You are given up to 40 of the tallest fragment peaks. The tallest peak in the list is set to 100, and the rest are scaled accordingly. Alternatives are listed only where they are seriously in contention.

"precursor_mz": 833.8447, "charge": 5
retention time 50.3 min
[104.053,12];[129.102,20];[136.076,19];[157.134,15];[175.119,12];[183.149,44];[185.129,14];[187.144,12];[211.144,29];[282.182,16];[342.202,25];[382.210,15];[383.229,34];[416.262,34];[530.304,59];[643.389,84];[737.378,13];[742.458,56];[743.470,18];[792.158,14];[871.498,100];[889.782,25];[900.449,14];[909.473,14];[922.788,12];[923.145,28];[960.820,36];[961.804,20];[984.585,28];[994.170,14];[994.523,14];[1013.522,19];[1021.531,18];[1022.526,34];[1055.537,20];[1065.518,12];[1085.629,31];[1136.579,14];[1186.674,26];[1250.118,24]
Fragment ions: 175.119 = y1 +R, 416.262 = y4 +GAL, 530.304 = y5 +N, 643.389 = y6 +I, 742.458 = y7 +V, 871.498 = y8 +E, 984.585 = y9 +I, 1085.629 = y10 +T, 1186.674 = y11 +T, 211.144 = b2 +PI, 282.182 = b3 +A, 383.229 = b4 +T, 737.378 = b7 +PEQ, 900.449 = b8 +Y, 1013.522 = b9 +I, 1250.118 = b22++, 889.782 = b24+++ +PA, 960.820 = b26+++ +VN, 183.149 = a2, 157.134 = int. IA-CO, 185.129 = int. IA, 342.202 = int. IEV, 382.210 = int. PAVN, 104.053 = imm M, 136.076 = imm Y
Possible peptides: {"PIATPEQYITMLETAKKEGYAYPAVNVTTIEVINGALR": "90%"}
Mods: none
Molecular formula: C188H302N46O58S
Mass error: +1.3 ppm

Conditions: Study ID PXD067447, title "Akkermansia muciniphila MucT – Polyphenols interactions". Taxonomy: Akkermansia muciniphila ATCC BAA-835. The sample was digested using trypsin. The mass spectrometer used was Orbitrap Exploris 480, with HCD as the fragmentation method.